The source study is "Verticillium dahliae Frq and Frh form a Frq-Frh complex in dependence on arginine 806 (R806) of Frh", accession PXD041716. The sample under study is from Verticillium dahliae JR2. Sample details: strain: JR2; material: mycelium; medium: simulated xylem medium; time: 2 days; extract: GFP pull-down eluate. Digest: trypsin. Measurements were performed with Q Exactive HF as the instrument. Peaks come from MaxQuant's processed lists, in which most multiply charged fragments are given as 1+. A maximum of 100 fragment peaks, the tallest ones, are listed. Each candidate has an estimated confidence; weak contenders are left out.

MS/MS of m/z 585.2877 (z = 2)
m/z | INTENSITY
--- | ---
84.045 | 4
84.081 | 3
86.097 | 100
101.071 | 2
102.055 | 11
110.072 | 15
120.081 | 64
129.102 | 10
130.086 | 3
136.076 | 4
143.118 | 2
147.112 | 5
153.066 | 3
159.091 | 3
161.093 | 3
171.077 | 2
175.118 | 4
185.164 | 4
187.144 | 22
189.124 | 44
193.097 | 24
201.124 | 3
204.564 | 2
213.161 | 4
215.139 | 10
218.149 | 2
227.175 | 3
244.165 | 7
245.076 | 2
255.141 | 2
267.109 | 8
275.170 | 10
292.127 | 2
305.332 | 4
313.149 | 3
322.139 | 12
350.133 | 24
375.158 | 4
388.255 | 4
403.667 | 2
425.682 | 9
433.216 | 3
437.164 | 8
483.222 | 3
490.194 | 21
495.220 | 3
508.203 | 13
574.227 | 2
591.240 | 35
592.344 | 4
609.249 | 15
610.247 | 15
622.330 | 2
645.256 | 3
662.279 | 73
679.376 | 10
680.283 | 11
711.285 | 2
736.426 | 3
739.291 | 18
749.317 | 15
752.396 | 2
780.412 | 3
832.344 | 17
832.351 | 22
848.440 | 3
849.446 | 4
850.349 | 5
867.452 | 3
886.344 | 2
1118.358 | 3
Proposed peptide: (cam)-YESATASTIVA (prob. 75%)
Precursor neutral mass: 1168.561 Da
What each peak is: 84.045 [imm E-H2O], 86.097 [imm L/I], 102.055 [imm E], 136.076 [imm Y], 187.144 [internal TI-CO], 189.124 [y2], 193.097 [a1], 215.139 [internal TI], 322.139 [a2], 350.133 [b2], 437.164 [b3], 490.194 [b4-H2O], 508.203 [b4], 591.240 [b5-H2O], 609.249 [b5], 662.279 [b6-H2O], 680.283 [b6], 850.349 [b8-H2O]